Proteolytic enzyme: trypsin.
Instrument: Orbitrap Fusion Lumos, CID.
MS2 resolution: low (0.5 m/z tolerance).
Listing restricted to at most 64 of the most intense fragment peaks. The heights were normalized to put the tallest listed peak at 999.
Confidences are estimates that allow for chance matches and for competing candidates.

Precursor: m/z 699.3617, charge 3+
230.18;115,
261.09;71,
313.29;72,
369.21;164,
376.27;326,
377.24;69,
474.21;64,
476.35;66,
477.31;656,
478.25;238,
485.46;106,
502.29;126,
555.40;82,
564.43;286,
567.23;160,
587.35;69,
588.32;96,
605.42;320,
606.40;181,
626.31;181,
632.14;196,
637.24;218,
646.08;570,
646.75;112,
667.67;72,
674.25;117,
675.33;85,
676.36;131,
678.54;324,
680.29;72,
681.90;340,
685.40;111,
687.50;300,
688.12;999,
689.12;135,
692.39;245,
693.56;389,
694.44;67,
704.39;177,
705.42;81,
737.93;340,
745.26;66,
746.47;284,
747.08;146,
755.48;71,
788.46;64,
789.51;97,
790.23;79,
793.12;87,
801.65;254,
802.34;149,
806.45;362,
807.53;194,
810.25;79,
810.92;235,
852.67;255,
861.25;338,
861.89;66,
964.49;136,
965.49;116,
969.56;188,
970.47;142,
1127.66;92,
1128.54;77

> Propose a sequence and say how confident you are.
SDSGK[+229.1629]PYYYNSQTK[+229.1629]
How sure: 99%

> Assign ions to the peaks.
376.27 = y1 | 377.24 = y1 13C | 477.31 = y2 | 478.25 = y2 13C | 485.46 = y6^2+ | 555.40 = b8-18^2+ | 564.43 = b8^2+ | 567.23 = y7^2+ | 587.35 = y3-18 | 588.32 = y3-17 | 605.42 = y3 | 632.14 = y12^3+ | 646.08 = b9^2+ | 676.36 = a5 | 692.39 = y4 | 693.56 = p-18^3+ | 704.39 = b5 | 705.42 = b5 13C | 746.47 = b11^2+ | 788.46 = y5-18 | 806.45 = y5 | 807.53 = y5 13C | 810.25 = b12^2+ | 861.25 = b13^2+ | 964.49 = b7 | 969.56 = y6 | 970.47 = y6 13C | 1127.66 = b8 | 1128.54 = b8 13C

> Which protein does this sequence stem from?
Pre-mRNA-processing factor 40 homolog A (PRPF40A, O75400), residues 192 to 205.

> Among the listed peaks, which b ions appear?
b5, b7, b8, b9, b11, b12 and b13.

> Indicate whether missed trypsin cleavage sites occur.
No site was missed.

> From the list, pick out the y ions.
y1, y2, y3, y4, y5, y6, y7 and y12.